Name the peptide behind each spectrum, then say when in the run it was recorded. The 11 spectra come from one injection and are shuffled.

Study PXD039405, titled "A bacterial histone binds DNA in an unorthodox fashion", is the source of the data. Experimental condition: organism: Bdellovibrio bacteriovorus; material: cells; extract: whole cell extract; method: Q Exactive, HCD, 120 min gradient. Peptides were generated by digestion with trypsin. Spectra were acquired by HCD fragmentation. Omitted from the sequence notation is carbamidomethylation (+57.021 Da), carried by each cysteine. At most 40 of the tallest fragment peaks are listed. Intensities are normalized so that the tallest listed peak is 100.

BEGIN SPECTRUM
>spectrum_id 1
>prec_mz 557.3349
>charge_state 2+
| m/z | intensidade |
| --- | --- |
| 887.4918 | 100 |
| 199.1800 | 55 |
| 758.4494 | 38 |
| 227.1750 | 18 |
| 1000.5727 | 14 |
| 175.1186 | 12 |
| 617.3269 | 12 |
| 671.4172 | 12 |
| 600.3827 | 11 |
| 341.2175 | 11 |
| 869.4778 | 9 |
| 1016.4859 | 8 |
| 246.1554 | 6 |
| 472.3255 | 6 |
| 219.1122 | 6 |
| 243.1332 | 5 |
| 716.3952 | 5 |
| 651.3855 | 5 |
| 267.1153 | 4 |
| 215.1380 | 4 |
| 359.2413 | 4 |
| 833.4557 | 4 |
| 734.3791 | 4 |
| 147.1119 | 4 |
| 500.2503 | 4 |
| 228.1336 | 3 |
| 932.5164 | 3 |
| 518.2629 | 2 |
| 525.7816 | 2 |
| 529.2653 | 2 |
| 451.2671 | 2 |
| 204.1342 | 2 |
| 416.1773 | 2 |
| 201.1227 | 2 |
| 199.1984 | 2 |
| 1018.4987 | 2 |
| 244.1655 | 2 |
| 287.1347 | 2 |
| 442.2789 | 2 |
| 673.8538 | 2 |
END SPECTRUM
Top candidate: IIESAQLIAR (confidence 0.99)
Matched peaks: 175.1186 y1 | 246.1554 y2 | 359.2413 y3 | 472.3255 y4 | 600.3827 y5 | 671.4172 y6 | 758.4494 y7 | 887.4918 y8 | 1000.5727 y9 | 227.1750 b2 | 869.4778 y8-18 | 199.1800 a2 | 215.1380 internal IE-28 | 243.1332 internal IE | 287.1347 internal SAQ | 416.1773 internal ESAQ
RT (min): 80.1

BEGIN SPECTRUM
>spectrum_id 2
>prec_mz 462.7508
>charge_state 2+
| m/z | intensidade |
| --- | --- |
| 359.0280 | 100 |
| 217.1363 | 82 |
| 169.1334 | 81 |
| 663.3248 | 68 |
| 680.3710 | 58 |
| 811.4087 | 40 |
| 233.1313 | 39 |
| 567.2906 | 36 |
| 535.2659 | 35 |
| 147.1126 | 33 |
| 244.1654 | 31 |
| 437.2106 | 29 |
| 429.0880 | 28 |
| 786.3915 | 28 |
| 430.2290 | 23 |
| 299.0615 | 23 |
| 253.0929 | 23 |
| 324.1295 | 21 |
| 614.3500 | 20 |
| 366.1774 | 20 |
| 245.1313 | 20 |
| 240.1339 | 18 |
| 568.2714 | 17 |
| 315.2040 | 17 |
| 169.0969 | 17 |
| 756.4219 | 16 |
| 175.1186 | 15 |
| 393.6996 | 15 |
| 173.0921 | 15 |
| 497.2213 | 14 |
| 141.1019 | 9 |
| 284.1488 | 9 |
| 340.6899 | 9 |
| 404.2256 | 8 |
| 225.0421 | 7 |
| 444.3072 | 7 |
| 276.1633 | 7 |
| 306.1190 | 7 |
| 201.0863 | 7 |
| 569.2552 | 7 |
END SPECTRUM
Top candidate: IMIHDAPK (confidence 0.99)
Matched peaks: 147.1126 y1 | 244.1654 y2 | 315.2040 y3 | 430.2290 y4 | 567.2906 y5 | 284.1488 y5^2 | 680.3710 y6 | 340.6899 y6^2 | 811.4087 y7 | 245.1313 b2 | 663.3248 b6-18 | 217.1363 a2 | 141.1019 internal AP-28 | 169.0969 internal AP | 253.0929 internal HD | 324.1295 internal HDA | 366.1774 internal IHD | 437.2106 internal IHDA
RT (min): 43.3

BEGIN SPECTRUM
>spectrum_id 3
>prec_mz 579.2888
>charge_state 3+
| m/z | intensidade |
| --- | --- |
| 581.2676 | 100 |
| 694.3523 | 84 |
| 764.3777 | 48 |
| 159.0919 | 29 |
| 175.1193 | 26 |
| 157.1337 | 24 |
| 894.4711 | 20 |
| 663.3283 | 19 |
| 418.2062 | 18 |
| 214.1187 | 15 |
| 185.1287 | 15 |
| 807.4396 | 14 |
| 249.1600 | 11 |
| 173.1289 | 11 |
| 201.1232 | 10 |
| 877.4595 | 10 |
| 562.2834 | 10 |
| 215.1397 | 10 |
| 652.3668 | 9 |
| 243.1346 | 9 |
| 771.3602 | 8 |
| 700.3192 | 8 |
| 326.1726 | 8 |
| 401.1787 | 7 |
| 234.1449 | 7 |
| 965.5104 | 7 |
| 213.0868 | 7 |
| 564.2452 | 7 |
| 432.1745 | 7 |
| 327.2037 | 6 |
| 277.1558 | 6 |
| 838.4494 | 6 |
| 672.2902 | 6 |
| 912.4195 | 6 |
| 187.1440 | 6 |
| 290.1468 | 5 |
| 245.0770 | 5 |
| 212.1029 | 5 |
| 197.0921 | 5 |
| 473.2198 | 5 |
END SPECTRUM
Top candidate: VNLEDEAASIIYQDR (confidence 0.99)
Matched peaks: 175.1193 y1 | 290.1468 y2 | 418.2062 y3 | 581.2676 y4 | 694.3523 y5 | 807.4396 y6 | 894.4711 y7 | 965.5104 y8 | 214.1187 b2 | 327.2037 b3 | 700.3192 b6 | 771.3602 b7 | 401.1787 y3-17 | 564.2452 y4-17 | 197.0921 b2-17 | 173.1289 internal SI-28 | 201.1232 internal SI | 215.1397 internal LE-28 | 243.1346 internal LE | 245.0770 internal ED | 249.1600 internal IY-28 | 277.1558 internal IY
RT (min): 126.5

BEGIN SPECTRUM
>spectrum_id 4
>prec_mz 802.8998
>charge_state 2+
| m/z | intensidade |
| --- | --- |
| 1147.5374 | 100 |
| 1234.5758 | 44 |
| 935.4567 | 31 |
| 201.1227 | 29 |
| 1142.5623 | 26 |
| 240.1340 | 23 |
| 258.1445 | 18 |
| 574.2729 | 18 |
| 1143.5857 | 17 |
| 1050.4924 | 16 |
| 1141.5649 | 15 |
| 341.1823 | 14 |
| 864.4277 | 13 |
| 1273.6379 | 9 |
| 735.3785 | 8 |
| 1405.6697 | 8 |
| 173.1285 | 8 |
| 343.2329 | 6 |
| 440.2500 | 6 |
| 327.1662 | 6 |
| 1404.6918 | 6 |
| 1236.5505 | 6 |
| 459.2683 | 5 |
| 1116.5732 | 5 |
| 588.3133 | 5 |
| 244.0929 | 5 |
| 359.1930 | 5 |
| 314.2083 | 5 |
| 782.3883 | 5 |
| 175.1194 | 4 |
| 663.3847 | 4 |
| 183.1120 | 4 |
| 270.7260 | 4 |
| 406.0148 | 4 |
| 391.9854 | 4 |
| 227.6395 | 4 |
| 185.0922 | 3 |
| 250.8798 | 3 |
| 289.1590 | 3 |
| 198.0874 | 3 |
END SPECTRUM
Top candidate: VTGLSPDAEFEVQGR (confidence 0.99)
Matched peaks: 175.1194 y1 | 459.2683 y4 | 588.3133 y5 | 735.3785 y6 | 864.4277 y7 | 935.4567 y8 | 1050.4924 y9 | 1147.5374 y10 | 574.2729 y10^2 | 1234.5758 y11 | 1404.6918 y13 | 201.1227 b2 | 258.1445 b3 | 183.1120 b2-18 | 240.1340 b3-18 | 440.2500 b5-18 | 173.1285 a2 | 185.0922 internal SP | 359.1930 internal TGLS
RT (min): 96.1

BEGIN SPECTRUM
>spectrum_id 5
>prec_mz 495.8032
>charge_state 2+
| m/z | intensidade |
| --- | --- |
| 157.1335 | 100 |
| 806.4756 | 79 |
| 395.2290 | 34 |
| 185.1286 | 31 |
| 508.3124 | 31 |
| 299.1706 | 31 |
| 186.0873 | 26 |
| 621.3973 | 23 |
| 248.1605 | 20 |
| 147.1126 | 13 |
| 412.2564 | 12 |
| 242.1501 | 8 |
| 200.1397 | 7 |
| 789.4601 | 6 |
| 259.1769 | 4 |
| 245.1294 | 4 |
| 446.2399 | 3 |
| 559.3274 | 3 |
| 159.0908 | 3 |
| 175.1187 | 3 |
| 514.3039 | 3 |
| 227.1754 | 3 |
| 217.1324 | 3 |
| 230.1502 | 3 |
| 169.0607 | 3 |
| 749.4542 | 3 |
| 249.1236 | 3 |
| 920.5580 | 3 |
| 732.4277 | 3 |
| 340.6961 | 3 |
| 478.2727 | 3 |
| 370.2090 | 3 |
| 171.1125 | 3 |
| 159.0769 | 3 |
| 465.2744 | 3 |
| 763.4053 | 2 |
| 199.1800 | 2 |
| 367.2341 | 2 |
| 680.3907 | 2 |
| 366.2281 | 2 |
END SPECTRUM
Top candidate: ALGQILFTK (confidence 0.99)
Matched peaks: 147.1126 y1 | 248.1605 y2 | 395.2290 y3 | 508.3124 y4 | 621.3973 y5 | 749.4542 y6 | 806.4756 y7 | 185.1286 b2 | 242.1501 b3 | 370.2090 b4 | 230.1502 y2-18 | 732.4277 y6-17 | 366.2281 y6-18^2 | 157.1335 a2 | 171.1125 internal LG | 186.0873 internal GQ | 199.1800 internal IL-28 | 227.1754 internal IL | 249.1236 internal FT | 299.1706 internal LGQ | 412.2564 internal LGQI
RT (min): 100.8

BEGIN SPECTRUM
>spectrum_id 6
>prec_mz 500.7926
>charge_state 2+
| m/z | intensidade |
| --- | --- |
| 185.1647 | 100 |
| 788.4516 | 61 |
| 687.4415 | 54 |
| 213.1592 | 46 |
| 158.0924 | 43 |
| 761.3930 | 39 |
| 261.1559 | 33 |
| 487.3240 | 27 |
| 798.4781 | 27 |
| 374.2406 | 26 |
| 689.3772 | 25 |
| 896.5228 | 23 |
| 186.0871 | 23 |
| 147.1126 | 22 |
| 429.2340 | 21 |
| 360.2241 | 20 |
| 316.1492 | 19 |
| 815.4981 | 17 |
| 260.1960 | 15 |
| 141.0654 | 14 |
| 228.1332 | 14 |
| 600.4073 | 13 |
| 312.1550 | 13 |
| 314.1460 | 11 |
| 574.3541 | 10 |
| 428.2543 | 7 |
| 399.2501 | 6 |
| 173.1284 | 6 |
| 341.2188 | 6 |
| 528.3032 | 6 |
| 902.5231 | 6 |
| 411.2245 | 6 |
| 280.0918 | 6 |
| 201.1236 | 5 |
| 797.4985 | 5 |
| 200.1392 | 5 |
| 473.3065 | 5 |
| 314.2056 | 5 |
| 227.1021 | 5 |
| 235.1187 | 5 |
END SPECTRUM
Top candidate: NAQSILNLK (confidence 0.99)
Matched peaks: 147.1126 y1 | 260.1960 y2 | 374.2406 y3 | 487.3240 y4 | 600.4073 y5 | 687.4415 y6 | 815.4981 y7 | 186.0871 b2 | 314.1460 b3 | 798.4781 y7-17 | 399.2501 y7-18^2 | 158.0924 a2 | 314.2056 internal SIL | 341.2188 internal ILN
Likely co-fragmented peptide: VIVDTLVNK, charge 2, m/z 500.81; its peaks: 213.1592 b2 | 261.1559 y2 | 360.2241 y3 | 473.3065 y4 | 528.3032 b5 | 574.3541 y5 | 788.4516 y7
RT (min): 78.8

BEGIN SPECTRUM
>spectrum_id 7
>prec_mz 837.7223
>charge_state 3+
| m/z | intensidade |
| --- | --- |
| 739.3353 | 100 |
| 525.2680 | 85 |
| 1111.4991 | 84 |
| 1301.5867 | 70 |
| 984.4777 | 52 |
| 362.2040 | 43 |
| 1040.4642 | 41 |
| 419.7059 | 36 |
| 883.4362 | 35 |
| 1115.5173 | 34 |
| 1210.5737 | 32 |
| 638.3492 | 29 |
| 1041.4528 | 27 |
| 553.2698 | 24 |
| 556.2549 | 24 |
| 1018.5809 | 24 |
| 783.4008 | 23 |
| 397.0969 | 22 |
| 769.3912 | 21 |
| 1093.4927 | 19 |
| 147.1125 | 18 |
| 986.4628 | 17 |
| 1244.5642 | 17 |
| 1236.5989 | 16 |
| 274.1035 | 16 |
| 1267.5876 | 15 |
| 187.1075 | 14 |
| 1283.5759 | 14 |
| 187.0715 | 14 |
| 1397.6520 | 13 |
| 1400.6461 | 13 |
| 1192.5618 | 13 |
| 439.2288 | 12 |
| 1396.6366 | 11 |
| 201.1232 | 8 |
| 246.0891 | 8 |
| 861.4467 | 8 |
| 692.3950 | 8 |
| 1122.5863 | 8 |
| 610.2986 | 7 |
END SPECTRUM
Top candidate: HTSINGEVSDAVGEMTNMIYGSAK (confidence 0.99)
Matched peaks: 147.1125 y1 | 362.2040 y4 | 525.2680 y5 | 638.3492 y6 | 769.3912 y7 | 883.4362 y8 | 984.4777 y9 | 1115.5173 y10 | 1244.5642 y11 | 1301.5867 y12 | 1400.6461 y13 | 439.2288 b4 | 553.2698 b5 | 610.2986 b6 | 739.3353 b7 | 419.7059 b8^2 | 1040.4642 b10 | 1111.4991 b11 | 556.2549 b11^2 | 1210.5737 b12 | 1267.5876 b13 | 1396.6366 b14 | 201.1232 y2-17 | 1283.5759 y12-18 | 1192.5618 b12-18 | 187.0715 internal GE | 187.1075 internal VS | 246.0891 internal NM | 274.1035 internal SDA | 1397.6520 b14 M+1
RT (min): 127.6

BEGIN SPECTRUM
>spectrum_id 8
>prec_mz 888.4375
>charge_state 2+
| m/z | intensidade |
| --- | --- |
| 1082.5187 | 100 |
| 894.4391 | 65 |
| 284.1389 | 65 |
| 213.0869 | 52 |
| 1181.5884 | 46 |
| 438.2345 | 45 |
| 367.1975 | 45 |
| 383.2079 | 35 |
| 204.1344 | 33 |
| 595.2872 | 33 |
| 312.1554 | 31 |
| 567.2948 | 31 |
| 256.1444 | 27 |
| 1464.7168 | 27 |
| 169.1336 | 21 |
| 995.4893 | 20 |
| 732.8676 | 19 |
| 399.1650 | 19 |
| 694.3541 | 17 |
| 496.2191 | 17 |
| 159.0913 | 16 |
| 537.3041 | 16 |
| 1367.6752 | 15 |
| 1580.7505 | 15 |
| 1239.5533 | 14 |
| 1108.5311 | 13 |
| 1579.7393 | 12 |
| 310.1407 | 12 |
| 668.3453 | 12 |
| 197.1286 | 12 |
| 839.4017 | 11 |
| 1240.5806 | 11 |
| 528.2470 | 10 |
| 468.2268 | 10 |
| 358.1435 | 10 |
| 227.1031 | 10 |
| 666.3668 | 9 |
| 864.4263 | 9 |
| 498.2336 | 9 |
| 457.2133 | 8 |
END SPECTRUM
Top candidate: VPDPWVSTPEMVAYGK (confidence 0.99)
Matched peaks: 204.1344 y2 | 367.1975 y3 | 438.2345 y4 | 537.3041 y5 | 668.3453 y6 | 894.4391 y8 | 995.4893 y9 | 1082.5187 y10 | 1181.5884 y11 | 1367.6752 y12 | 1464.7168 y13 | 732.8676 y13^2 | 1579.7393 y14 | 197.1286 b2 | 312.1554 b3 | 595.2872 b5 | 694.3541 b6 | 1108.5311 b10 | 864.4263 b8-18 | 169.1336 a2 | 567.2948 a5 | 213.0869 internal PD | 227.1031 internal PE | 256.1444 internal PW-28 | 284.1389 internal PW | 310.1407 internal PDP | 358.1435 internal PEM | 383.2079 internal PWV | 399.1650 internal DPW | 457.2133 internal PEMV | 496.2191 internal PDPW | 498.2336 internal DPWV | 528.2470 internal PEMVA | 159.0913 Imm-W | 1580.7505 y14 M+1
RT (min): 121.7

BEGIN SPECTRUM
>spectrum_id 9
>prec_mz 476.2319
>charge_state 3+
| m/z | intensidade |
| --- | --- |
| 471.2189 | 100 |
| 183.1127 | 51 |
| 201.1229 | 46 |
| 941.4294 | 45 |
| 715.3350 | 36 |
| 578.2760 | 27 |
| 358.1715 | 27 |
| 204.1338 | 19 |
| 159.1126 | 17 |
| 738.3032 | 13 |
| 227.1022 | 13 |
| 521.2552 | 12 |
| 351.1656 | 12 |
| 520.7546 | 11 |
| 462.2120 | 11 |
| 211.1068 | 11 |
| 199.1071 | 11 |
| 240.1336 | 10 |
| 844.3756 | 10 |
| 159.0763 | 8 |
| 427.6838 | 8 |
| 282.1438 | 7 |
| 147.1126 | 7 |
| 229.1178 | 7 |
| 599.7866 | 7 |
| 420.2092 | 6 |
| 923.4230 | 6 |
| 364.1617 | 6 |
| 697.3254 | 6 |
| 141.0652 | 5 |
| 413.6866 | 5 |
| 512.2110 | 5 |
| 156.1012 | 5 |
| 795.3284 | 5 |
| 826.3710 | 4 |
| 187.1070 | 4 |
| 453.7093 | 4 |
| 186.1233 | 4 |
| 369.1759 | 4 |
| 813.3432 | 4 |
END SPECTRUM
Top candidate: EVASVPEHGTSEGK (confidence 0.99)
Matched peaks: 147.1126 y1 | 204.1338 y2 | 420.2092 y4 | 521.2552 y5 | 578.2760 y6 | 715.3350 y7 | 358.1715 y7^2 | 844.3756 y8 | 941.4294 y9 | 471.2189 y9^2 | 520.7546 y10^2 | 599.7866 y12^2 | 229.1178 b2 | 186.1233 y2-18 | 187.1070 y2-17 | 697.3254 y7-18 | 826.3710 y8-18 | 413.6866 y8-18^2 | 923.4230 y9-18 | 462.2120 y9-18^2 | 211.1068 b2-18 | 282.1438 b3-18 | 369.1759 b4-18 | 201.1229 a2 | 141.0652 internal AS-18 | 159.0763 internal AS | 199.1071 internal PE-28 | 227.1022 internal PE | 364.1617 internal PEH
RT (min): 38.3

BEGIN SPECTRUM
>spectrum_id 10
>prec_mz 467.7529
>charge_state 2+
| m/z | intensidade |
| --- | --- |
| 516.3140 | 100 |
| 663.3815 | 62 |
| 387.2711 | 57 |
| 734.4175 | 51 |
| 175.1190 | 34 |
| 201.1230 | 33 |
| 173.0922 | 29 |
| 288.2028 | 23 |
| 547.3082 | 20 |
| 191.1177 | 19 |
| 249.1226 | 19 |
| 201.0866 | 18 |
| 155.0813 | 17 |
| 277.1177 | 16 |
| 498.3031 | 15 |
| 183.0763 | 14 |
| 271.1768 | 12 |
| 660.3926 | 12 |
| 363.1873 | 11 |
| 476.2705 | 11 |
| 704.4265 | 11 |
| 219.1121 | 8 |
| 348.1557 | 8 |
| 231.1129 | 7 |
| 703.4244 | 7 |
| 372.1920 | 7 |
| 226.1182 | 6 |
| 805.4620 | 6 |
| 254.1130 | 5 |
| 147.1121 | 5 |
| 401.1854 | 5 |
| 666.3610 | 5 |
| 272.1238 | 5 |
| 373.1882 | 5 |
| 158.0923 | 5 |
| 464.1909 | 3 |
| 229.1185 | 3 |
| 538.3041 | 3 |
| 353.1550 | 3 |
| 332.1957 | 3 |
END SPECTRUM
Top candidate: EAAFEVLR (confidence 0.99)
Matched peaks: 175.1190 y1 | 288.2028 y2 | 387.2711 y3 | 516.3140 y4 | 663.3815 y5 | 332.1957 y5^2 | 734.4175 y6 | 805.4620 y7 | 201.0866 b2 | 272.1238 b3 | 158.0923 y1-17 | 271.1768 y2-17 | 498.3031 y4-18 | 183.0763 b2-18 | 254.1130 b3-18 | 401.1854 b4-18 | 173.0922 a2 | 191.1177 internal AF-28 | 201.1230 internal EV-28 | 219.1121 internal AF | 229.1185 internal EV | 249.1226 internal FE-28 | 277.1177 internal FE | 348.1557 internal AFE
RT (min): 86.6

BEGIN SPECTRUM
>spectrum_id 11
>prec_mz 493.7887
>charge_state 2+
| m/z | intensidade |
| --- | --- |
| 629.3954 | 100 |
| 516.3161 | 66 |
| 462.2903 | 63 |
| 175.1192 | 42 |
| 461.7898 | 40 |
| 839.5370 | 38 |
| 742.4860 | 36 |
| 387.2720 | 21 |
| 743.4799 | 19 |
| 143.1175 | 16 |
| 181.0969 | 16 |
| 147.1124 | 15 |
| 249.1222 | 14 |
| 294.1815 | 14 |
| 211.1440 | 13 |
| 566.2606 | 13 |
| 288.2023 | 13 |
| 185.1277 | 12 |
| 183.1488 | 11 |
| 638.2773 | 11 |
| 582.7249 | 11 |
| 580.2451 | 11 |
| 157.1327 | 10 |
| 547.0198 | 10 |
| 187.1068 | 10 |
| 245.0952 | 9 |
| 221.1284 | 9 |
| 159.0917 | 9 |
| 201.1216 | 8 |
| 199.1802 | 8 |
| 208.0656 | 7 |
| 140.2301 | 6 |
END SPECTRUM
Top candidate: M[Oxidation]PLIEVIR (confidence 0.99)
Matched peaks: 175.1192 y1 | 288.2023 y2 | 387.2720 y3 | 516.3161 y4 | 629.3954 y5 | 742.4860 y6 | 839.5370 y7 | 245.0952 b2 | 181.0969 b2-64 | 294.1815 b3-64 | 461.7898 prec-64^2 | 183.1488 internal PL-28 | 211.1440 internal PL
RT (min): 108.1